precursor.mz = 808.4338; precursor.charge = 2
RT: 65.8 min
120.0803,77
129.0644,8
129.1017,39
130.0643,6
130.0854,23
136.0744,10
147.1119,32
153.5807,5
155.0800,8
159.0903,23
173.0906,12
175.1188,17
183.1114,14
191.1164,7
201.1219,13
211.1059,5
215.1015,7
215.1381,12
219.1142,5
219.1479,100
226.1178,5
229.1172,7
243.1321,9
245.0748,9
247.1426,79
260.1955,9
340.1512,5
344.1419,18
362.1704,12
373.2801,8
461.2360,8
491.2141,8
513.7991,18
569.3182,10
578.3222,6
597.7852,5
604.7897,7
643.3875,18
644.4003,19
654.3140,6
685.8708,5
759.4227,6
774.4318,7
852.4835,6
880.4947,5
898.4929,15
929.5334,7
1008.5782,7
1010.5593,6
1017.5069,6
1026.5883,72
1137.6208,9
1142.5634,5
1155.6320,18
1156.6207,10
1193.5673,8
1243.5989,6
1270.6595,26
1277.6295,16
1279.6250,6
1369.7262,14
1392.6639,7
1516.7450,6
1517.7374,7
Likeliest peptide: VFVDEPGLDRDLLK - 99%
Elemental formula: C73H118N18O23
Cleavages seen: 10 of 13
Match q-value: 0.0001
Organism: Nitrospira moscoviensis
Explained peaks: 120.0803 = immonium F; 129.1017 = y1-H2O; 130.0854 = y1-NH3; 147.1119 = y1; 155.0800 = internal-PG; 201.1219 = internal-LD-CO; 215.1015 = internal-VD; 219.1479 = a2; 229.1172 = internal-LD; 245.0748 = internal-DE; 247.1426 = b2; 260.1955 = y2; 344.1419 = internal-VDE; 362.1704 = internal-FVD; 373.2801 = y3; 461.2360 = b4; 491.2141 = internal-FVDE; 513.7991 = y9++; 569.3182 = y10-H2O++; 578.3222 = y10++; 644.4003 = y5; 654.3140 = internal-PGLDRD; 759.4227 = y6; 929.5334 = y8; 1008.5782 = y9-H2O; 1026.5883 = y9; 1137.6208 = y10-H2O; 1155.6320 = y10; 1243.5989 = b11; 1270.6595 = y11; 1369.7262 = y12

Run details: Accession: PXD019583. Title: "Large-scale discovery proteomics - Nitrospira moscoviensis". The sample was sourced from Nitrospira moscoviensis. The sample: run type: fraction series; strain: M-1; genome: NZ_CP011801.1; material: cells; medium: NOB mineral salts medium with nitrite; setting: membrane bioreactor, steady state; extract: soluble protein fraction, high pH reversed-phase fractionated; fraction: high pH fraction 4. Digestion of the proteins employed trypsin. Instrument | Q Exactive.